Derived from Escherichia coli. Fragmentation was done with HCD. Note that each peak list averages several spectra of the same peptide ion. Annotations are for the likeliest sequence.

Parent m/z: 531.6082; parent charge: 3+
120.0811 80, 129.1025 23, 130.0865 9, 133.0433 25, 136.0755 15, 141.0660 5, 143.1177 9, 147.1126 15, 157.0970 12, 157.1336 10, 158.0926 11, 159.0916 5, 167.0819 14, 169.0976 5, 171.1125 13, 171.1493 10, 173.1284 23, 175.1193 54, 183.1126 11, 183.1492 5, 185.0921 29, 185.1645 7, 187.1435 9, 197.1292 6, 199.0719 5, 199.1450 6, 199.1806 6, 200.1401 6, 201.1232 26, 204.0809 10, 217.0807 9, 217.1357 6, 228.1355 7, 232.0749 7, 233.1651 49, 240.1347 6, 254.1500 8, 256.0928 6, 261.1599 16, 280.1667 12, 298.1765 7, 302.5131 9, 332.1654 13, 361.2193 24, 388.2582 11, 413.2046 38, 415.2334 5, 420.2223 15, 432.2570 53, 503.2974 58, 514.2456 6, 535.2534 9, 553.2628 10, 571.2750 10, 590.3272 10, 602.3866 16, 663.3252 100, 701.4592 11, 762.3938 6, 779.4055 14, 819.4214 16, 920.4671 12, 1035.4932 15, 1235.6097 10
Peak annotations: 175.1193: y1 | 361.2193: y3 | 432.2570: y4 | 503.2974: y5 | 663.3252: y6 | 332.1654: y6^2 | 762.3938: y7 | 819.4214: y8 | 920.4671: y9 | 1035.4932: y10 | 1235.6097: y12 | 261.1599: b2 | 158.0926: y1-NH3 | 415.2334: y4-NH3 | 233.1651: a2 | 129.1025: internal GV-CO | 157.0970: internal GV | 167.0819: internal PS-H2O | 173.1284: internal SI-CO | 183.1126: internal SI-H2O | 185.0921: internal PS | 199.0719: internal DT-H2O | 201.1232: internal SI | 204.0809: internal C[Carbamidomethyl]A-CO | 217.0807: internal DT | 232.0749: internal C[Carbamidomethyl]A | 280.1667: internal PSI-H2O | 298.1765: internal PSI | 413.2046: internal PSID | 514.2456: internal PSIDT | 571.2750: internal PSIDTG | 120.0811: Imm-F | 133.0433: Imm-C(cam)
Sequence: IFPSIDTGVC[Carbamidomethyl]AASVR 99%
Elemental formula: C69H113N19O22S; Share of listed intensity explained: 74%; From protein: Thiol peroxidase (tpx, P0A862); Protein's organism: Escherichia coli